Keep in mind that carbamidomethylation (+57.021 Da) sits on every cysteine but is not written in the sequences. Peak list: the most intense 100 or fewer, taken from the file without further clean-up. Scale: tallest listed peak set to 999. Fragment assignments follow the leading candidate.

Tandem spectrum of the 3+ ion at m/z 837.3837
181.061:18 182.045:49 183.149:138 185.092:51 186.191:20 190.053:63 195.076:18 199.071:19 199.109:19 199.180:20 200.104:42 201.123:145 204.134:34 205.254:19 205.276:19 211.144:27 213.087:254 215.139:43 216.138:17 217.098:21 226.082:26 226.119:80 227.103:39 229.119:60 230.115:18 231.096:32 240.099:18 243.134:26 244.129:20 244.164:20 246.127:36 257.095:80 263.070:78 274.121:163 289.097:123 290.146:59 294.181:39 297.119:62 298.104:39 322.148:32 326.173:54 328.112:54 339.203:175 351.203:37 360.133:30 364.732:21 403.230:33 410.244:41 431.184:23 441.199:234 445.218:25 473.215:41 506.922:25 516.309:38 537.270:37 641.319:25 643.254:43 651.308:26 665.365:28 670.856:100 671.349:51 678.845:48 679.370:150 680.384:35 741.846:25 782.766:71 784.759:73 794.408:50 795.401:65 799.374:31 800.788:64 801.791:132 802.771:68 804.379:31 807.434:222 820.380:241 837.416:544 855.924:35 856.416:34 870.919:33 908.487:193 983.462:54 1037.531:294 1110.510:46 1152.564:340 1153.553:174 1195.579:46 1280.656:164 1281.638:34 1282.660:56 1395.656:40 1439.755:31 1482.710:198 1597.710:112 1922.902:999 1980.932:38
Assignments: internal DP-CO at 185.092 | internal QA at 200.104 | internal DL-CO at 201.123 | internal DP at 213.087 | internal DL at 229.119 | internal TGA at 230.115 | internal ET at 231.096 | internal DK at 244.129 | a2 at 246.127 | b2 at 274.121 | internal CQ at 289.097 | y2 at 290.146 | internal PDL at 326.173 | internal DPD at 328.112 | internal CQA at 360.133 | y3 at 403.230 | internal DPDL at 441.199 | b4 at 473.215 | y4 at 516.309 | internal PDLDSD at 643.254 | y5 at 679.370 | y13²⁺ at 741.846 | y14²⁺ at 799.374 | y7 at 807.434 | y15²⁺ at 855.924 | y8 at 908.487 | y9 at 1037.531 | y20-NH3²⁺ at 1110.510 | y10 at 1152.564 | y11 at 1280.656 | y12 at 1395.656 | y13 at 1482.710 | y14 at 1597.710 | y17 at 1922.902
Best match: LCQADPDLDSDKDETGAYLIDR
Est. probability: 99%
Modifications: only the fixed ones
Precursor mass error: +0.6 ppm
Intensity explained: 55%
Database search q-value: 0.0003
Organism: Homo sapiens
Observed mass: 2509.129 Da

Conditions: This one is from Homo sapiens. Recorded for this sample: strain: SupT1; material: Flag immunoprecipitate from cell lysate. The sample was digested using trypsin. MS used: Q Exactive. Where isotope peaks gave a fragment's charge, it was converted to its singly charged m/z.